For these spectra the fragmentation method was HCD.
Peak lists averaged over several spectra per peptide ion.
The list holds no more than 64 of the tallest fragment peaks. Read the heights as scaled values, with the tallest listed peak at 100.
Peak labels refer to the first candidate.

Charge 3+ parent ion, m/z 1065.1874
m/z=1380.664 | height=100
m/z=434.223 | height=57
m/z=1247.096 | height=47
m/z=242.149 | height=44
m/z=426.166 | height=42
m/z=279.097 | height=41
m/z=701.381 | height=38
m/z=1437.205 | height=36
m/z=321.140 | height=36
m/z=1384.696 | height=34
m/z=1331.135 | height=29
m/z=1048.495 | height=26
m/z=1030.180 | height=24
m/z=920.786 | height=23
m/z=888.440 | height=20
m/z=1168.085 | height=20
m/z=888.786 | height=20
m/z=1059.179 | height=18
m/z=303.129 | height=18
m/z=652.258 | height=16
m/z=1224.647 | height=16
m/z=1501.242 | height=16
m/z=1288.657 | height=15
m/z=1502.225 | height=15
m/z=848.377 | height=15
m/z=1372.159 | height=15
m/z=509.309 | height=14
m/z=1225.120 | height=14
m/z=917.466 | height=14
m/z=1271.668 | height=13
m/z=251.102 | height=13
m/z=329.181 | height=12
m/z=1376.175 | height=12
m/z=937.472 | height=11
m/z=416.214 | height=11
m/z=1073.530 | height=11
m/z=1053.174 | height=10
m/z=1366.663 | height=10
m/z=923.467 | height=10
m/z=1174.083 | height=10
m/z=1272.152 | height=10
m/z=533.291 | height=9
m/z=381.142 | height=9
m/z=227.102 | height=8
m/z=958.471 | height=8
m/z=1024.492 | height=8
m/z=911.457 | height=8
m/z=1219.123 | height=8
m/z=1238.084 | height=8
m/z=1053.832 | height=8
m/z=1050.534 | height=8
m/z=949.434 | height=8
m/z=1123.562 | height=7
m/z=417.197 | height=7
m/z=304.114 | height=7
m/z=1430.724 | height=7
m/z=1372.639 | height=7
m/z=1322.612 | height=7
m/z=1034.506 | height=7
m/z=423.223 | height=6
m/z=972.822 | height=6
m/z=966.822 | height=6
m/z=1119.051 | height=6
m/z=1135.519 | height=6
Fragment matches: 227.102 internal PE; 242.149 internal LQ; 251.102 a2; 279.097 b2; 303.129 y3-H2O; 304.114 y3-NH3; 321.140 y3; 329.181 internal LQS; 416.214 y4-H2O; 417.197 y4-NH3; 423.223 internal PEPV; 426.166 b3; 434.223 y4; 509.309 internal PAVLQ; 533.291 y5; 652.258 b5; 701.381 y7; 848.377 b7; 923.467 y27³⁺; 949.434 b8; 1048.495 b9; 1059.179 parent-H2O³⁺; 1073.530 y21²⁺; 1135.519 b10; 1224.647 y12-H2O; 1238.084 b23-H2O²⁺; 1247.096 b23²⁺; 1322.612 b25-NH3²⁺; 1331.135 b25²⁺; 1372.159 b26-NH3²⁺; 1372.639 b26-NH3²⁺ M+1; 1376.175 y27-NH3²⁺; 1380.664 b26²⁺; 1384.696 y27²⁺; 1430.724 y14; 1437.205 b27²⁺; 1501.242 b28²⁺
Top candidate: DYFPEPVTVSWNSGALTSGVHTFPAVLQSS
Match probability: 0.90
Calculated monoisotopic mass: 3192.5404 Da
Share of listed intensity explained: 72%
Order not shown by the fragments: D1-Y2, P4-E5, P6-V7, W11-L16, T17-F23, P24-A25